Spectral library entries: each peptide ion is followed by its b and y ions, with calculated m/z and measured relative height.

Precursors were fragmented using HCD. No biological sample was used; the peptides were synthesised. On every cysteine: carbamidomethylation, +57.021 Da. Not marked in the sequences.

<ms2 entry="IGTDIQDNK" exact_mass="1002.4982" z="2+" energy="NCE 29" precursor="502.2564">
<m_z>147.113 171.113 261.156 272.160 376.183 387.187 417.204 500.271 504.241 617.325 732.352 743.357 833.400 890.421</m_z>
<intensity>4.0 24.0 22.0 5.0 11.0 8.0 5.0 2.0 16.0 21.0 26.0 2.0 31.0 100.0</intensity>
<assignment>"y1" "b2" "y2" "b3" "y3" "b4" "y7^2" "b5" "y4" "y5" "y6" "b7" "y7" "y8"</assignment>
</ms2>

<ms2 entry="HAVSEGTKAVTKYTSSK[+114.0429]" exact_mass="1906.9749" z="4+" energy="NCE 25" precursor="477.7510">
<m_z>209.103 261.156 308.172 348.188 350.169 395.204 405.709 435.220 441.227 443.245 458.245 462.253 490.762 491.928 520.939 524.246 536.267 541.285 549.793 549.949 567.300 581.268 605.333 682.315</m_z>
<intensity>82.0 28.0 25.0 25.0 14.0 14.0 11.0 33.0 40.0 64.0 88.0 27.0 40.0 35.0 15.0 52.0 27.0 53.0 24.0 42.0 19.0 22.0 100.0 40.0</intensity>
<assignment>"b2" "y1" "b3" "y2" "y5^2" "b4" "b8^2" "y3" "b9^2" "y11^3" "b13^3" "y12^3" "b10^2" "b14^3" "b15^3" "b5" "y4" "b11^2" "y9^2" "b16^3" "y15^3" "b6" "b12^2" "b7"</assignment>
</ms2>

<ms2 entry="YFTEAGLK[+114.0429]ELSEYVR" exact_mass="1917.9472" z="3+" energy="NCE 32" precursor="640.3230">
<m_z>175.119 274.187 311.139 327.166 412.187 437.251 566.293 569.299 625.841 653.325 689.870 754.391 766.409 782.372 804.915 878.449 895.452 1137.590 1250.674 1307.695 1378.733</m_z>
<intensity>16.0 10.0 31.0 2.0 6.0 23.0 25.0 20.0 11.0 100.0 27.0 9.0 64.0 5.0 21.0 12.0 90.0 34.0 7.0 17.0 8.0</intensity>
<assignment>"y1" "y2" "b2" "y5^2" "b3" "y3" "y4" "y8^2" "y9^2" "y5" "y11^2" "y12^2" "y6" "b7" "y13^2" "y14^2" "y7" "y8" "y9" "y10" "y11"</assignment>
</ms2>

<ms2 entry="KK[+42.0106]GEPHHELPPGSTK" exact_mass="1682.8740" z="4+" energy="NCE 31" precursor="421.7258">
<m_z>147.113 245.137 248.160 293.663 299.208 335.193 366.861 392.214 414.727 428.725 485.272 489.267 493.246 549.788 586.320 598.315 719.383 778.397</m_z>
<intensity>10.0 3.0 7.0 24.0 5.0 6.0 1.0 18.0 14.0 21.0 10.0 72.0 100.0 52.0 19.0 1.0 28.0 4.0</intensity>
<assignment>"y1" "y5^2" "y2" "y6^2" "b2" "y3" "b9^3" "y4" "y8^2" "b7^2" "b4" "y5" "b8^2" "b9^2" "y6" "b10^2" "b6" "y14^2"</assignment>
</ms2>

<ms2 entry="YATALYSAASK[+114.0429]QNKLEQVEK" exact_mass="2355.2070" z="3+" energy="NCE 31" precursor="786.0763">
<m_z>147.113 235.108 276.155 336.155 375.224 407.193 503.282 520.277 632.325 679.375 683.340 722.891 745.409 758.410 793.928 837.444 873.504 918.976 975.518 987.547 1011.037 1061.561 1097.079 1115.605 1357.743 1444.775 1515.812 1586.850</m_z>
<intensity>3.0 25.0 7.0 15.0 5.0 7.0 6.0 5.0 5.0 3.0 2.0 12.0 4.0 16.0 21.0 65.0 3.0 100.0 47.0 5.0 27.0 33.0 9.0 4.0 2.0 3.0 2.0 1.0</intensity>
<assignment>"y1" "b2" "y2" "b3" "y3" "b4" "y4" "b5" "y5" "y10^2" "b6" "y11^2" "y6" "y12^2" "y13^2" "y14^2" "y7" "y15^2" "y16^2" "y8" "y17^2" "y18^2" "y19^2" "y9" "y10" "y11" "y12" "y13"</assignment>
</ms2>

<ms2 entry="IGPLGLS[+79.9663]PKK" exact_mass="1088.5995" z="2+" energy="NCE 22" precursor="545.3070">
<m_z>147.113 171.113 268.166 275.208 372.261 381.250 438.271 460.254 488.765 539.259 551.355 652.343 709.364 822.448 919.501 943.501 976.523</m_z>
<intensity>10.0 5.0 6.0 1.0 9.0 7.0 4.0 100.0 41.0 8.0 7.0 3.0 22.0 6.0 10.0 6.0 13.0</intensity>
<assignment>"y1" "b2" "b3" "y2" "y3" "b4" "b5" "y8^2" "y9^2" "y4" "b6" "y5" "y6" "y7" "y8" "b9" "y9"</assignment>
</ms2>

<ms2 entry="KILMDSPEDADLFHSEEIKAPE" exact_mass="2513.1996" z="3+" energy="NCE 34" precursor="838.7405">
<m_z>148.060 242.186 245.113 316.150 355.270 444.245 486.311 520.256 557.329 601.338 688.370 979.446 1014.955 1029.492 1035.988 1215.556</m_z>
<intensity>3.0 7.0 100.0 13.0 5.0 4.0 2.0 2.0 1.0 4.0 2.0 5.0 1.0 1.0 1.0 2.0</intensity>
<assignment>"y1" "b2" "y2" "y3" "b3" "y4" "b4" "y9^2" "y5" "b5" "b6" "b17^2" "y18^2" "b9" "b18^2" "b11"</assignment>
</ms2>

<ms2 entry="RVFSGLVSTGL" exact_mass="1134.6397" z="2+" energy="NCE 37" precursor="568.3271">
<m_z>132.102 189.123 256.177 290.171 330.695 377.203 380.229 403.245 423.745 490.277 547.299 660.383 759.451 846.483 947.531 1004.552</m_z>
<intensity>20.0 36.0 1.0 10.0 1.0 3.0 2.0 2.0 1.0 2.0 32.0 100.0 43.0 18.0 6.0 11.0</intensity>
<assignment>"y1" "y2" "b2" "y3" "b6^2" "y4" "b7^2" "b3" "b8^2" "b4" "b5" "b6" "b7" "b8" "b9" "b10"</assignment>
</ms2>

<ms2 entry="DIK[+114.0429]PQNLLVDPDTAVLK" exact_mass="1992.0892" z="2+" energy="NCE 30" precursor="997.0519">
<m_z>147.113 229.118 260.197 359.265 430.302 471.256 531.350 646.377 649.372 696.367 743.430 761.927 810.410 858.457 882.996 923.495 957.525 1036.579 1070.609 1135.647 1183.693 1250.674 1297.736 1425.795 1522.848</m_z>
<intensity>6.0 4.0 12.0 6.0 5.0 100.0 12.0 2.0 1.0 4.0 90.0 27.0 2.0 36.0 21.0 7.0 27.0 4.0 29.0 5.0 10.0 2.0 10.0 2.0 54.0</intensity>
<assignment>"y1" "b2" "y2" "y3" "y4" "b3" "y5" "y6" "y12^2" "b5" "y7" "y14^2" "b6" "y8" "y15^2" "b7" "y9" "b8" "y10" "b9" "y11" "b10" "y12" "y13" "y14"</assignment>
</ms2>

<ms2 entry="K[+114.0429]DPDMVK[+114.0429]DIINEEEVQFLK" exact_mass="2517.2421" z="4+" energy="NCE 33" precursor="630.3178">
<m_z>147.113 204.136 260.197 268.166 317.700 358.172 407.265 521.753 535.324 570.252 579.266 634.392 635.808 692.350 701.292 749.372 763.435 800.361 813.893 859.952 892.477 909.486 1021.520 1042.499 1135.563 1157.526 1248.647 1270.610</m_z>
<intensity>57.0 4.0 35.0 6.0 8.0 100.0 56.0 10.0 59.0 60.0 24.0 83.0 30.0 15.0 92.0 14.0 100.0 69.0 9.0 20.0 66.0 12.0 28.0 13.0 35.0 11.0 11.0 13.0</intensity>
<assignment>"y1" "y3^2" "y2" "y4^2" "y5^2" "b2" "y3" "b7^2" "y4" "b4" "b8^2" "y5" "b9^2" "b10^2" "b5" "b11^2" "y6" "b6" "b12^2" "y13^2" "y7" "y14^2" "y8" "b7" "y9" "b8" "y10" "b9"</assignment>
</ms2>